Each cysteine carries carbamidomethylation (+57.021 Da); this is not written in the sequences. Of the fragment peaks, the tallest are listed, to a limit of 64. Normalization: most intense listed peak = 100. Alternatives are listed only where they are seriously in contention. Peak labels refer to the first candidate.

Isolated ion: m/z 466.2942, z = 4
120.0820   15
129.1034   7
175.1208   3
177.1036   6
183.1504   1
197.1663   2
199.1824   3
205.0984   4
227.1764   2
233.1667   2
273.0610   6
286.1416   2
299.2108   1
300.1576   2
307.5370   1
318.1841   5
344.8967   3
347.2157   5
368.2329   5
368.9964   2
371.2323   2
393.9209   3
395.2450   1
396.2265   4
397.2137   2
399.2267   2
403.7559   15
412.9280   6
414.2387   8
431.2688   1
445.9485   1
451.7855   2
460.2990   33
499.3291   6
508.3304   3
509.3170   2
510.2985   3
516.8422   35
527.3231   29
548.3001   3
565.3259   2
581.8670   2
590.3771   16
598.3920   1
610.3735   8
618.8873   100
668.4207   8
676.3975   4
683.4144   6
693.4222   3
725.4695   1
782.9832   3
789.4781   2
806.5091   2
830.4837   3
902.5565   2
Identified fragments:
mz,ion
175.1208,y1
565.3259,y4
693.4222,y5
347.2157,y5^2
806.5091,y6
403.7559,y6^2
460.2990,y7^2
516.8422,y8^2
344.8967,y8^3
590.3771,y9^2
393.9209,y9^3
618.8873,y10^2
412.9280,y10^3
668.4207,y11^2
445.9485,y11^3
299.2108,b3
414.2387,b4
527.3231,b5
683.4144,b7
830.4837,b8
548.3001,y4-NH3
676.3975,y5-NH3
789.4781,y6-NH3
395.2450,y6-NH3^2
451.7855,y7-NH3^2
508.3304,y8-NH3^2
581.8670,y9-NH3^2
610.3735,y10-NH3^2
396.2265,b4-H2O
397.2137,b4-NH3
509.3170,b5-H2O
510.2985,b5-NH3
499.3291,a5
177.1036,int GF-CO
199.1824,int LL-CO
205.0984,int GF
227.1764,int LL
286.1416,int VAD
300.1576,int ADL
318.1841,int GFL
399.2267,int VADL
431.2688,int GFLL
120.0820,imm. F
Rank 1: KVADLVGFLLLKYRAR
Match probability: 99%
Precursor mass error: +9.4 ppm | Matched intensity: 91% | Backbone bonds with an ion: 11 of 15 | From protein: Melanoma-associated antigen 1 (MAGEA1, P43355) | Residues: 105-120

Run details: The material is from Homo sapiens. The digestion used trypsin. The data were collected using HCD fragmentation.